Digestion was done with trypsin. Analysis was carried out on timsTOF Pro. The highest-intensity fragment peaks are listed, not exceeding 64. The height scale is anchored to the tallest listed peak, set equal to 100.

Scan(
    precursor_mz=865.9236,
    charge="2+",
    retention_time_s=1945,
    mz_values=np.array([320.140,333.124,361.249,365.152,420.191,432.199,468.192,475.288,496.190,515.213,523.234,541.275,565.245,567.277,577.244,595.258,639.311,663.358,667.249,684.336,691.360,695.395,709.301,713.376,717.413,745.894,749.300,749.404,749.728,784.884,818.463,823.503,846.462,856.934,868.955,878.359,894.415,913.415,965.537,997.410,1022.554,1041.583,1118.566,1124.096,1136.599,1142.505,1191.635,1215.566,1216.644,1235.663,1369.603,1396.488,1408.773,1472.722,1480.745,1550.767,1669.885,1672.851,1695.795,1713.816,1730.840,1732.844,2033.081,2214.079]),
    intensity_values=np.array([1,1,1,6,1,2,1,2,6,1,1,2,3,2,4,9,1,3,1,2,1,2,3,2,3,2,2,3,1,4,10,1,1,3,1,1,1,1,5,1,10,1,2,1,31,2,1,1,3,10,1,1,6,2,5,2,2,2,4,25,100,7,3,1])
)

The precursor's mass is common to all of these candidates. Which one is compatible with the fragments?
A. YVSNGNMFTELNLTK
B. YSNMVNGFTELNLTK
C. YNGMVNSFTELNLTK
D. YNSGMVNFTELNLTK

YSNMVNGFTELNLTK, listed as B. In terms of matched b and y ions, the counts are 5 for A, 13 for B, 6 for C and 6 for D.

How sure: 99%
Fragment annotation:
* 1730.840 = parent
* 1136.599 = y10
* 818.463 = y7
* 1235.663 = y11
* 1022.554 = y9
* 595.258 = b5
* 496.190 = b4
* 365.152 = b3
* 965.537 = y8
* 1480.745 = y13
* 577.244 = b5-H2O
* 709.301 = b6
* 717.413 = y6
* 856.934 = parent-H2O 2+
* 1550.767 = y14-NH3
* 475.288 = y4
* 749.300 = b7-NH3
* 1118.566 = y10-H2O
* 333.124 = internal SNM
* 468.192 = a4
* 361.249 = y3
* 420.191 = internal NGFT
* 997.410 = b9-NH3